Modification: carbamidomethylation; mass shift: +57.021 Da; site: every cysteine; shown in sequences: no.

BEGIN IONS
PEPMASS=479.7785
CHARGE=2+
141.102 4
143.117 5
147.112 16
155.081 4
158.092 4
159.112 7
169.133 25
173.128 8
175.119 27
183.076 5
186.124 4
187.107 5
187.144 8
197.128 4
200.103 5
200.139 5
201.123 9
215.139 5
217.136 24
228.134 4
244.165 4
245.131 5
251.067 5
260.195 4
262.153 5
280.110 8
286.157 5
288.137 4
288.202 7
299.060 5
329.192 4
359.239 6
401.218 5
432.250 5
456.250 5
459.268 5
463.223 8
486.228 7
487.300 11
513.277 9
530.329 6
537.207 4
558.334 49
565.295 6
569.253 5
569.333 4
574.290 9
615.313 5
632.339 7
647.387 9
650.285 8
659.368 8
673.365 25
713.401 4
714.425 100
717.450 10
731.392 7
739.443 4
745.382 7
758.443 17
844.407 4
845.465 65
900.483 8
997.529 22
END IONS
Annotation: 175.119 -> y1 +R; 288.202 -> y2 +L; 359.239 -> y3 +A; 487.300 -> y4 +Q; 558.334 -> y5 +A; 714.425 -> y6 +K(fo); 845.465 -> y7 +M; 245.131 -> b2 +IM; 401.218 -> b3 +K(fo); 158.092 -> y1-NH3; 217.136 -> a2; 200.103 -> internal AQ; 200.139 -> internal K(fo)A-CO; 228.134 -> internal K(fo)A; 288.137 -> internal MK(fo)
Proposed sequence: IMK(fo)AQALR (prob. 0.90)
PTMs: formylation on K3; Chemical formula: C41H75N13O11S; Theoretical neutral mass: 957.5430 Da; Precursor error: -0.5 ppm; Share of listed intensity explained: 47%; Backbone bonds with an ion: 7 of 7; Observed mass: 957.542 Da

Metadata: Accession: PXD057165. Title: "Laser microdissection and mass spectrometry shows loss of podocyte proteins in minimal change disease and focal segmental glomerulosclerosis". This one is from Homo sapiens. Sample conditions: material: kidney glomeruli (laser-microdissected, FFPE biopsy); clinical group: membranous nephropathy. Enzymatic digestion was performed using trypsin. The mass spectrometer was Q Exactive.